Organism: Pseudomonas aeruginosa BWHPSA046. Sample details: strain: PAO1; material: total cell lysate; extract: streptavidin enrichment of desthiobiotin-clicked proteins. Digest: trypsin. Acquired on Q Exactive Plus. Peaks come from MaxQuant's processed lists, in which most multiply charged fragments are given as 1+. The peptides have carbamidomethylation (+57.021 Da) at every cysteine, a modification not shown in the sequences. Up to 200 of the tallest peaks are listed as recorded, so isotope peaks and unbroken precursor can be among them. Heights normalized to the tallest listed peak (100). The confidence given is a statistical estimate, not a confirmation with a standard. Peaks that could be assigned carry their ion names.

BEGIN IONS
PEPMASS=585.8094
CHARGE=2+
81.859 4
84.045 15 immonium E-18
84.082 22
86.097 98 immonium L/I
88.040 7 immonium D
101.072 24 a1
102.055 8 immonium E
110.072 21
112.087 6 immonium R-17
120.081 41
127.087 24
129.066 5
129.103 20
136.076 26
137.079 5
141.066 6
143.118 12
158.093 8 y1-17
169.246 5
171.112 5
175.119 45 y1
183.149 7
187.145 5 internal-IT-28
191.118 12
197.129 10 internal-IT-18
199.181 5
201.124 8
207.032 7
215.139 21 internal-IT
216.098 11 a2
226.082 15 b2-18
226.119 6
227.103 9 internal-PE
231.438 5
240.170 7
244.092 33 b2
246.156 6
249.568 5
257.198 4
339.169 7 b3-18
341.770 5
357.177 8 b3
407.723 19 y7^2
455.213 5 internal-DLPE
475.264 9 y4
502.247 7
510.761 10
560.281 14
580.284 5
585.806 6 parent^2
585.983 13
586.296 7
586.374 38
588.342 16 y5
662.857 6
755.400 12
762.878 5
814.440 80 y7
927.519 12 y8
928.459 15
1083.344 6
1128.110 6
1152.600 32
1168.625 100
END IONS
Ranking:
1. QDLPEITAQR	secure, 99%
Modified residues: none
Theoretical neutral mass: 1169.6041 Da
Error: +0.2 ppm
Explained intensity: 47%
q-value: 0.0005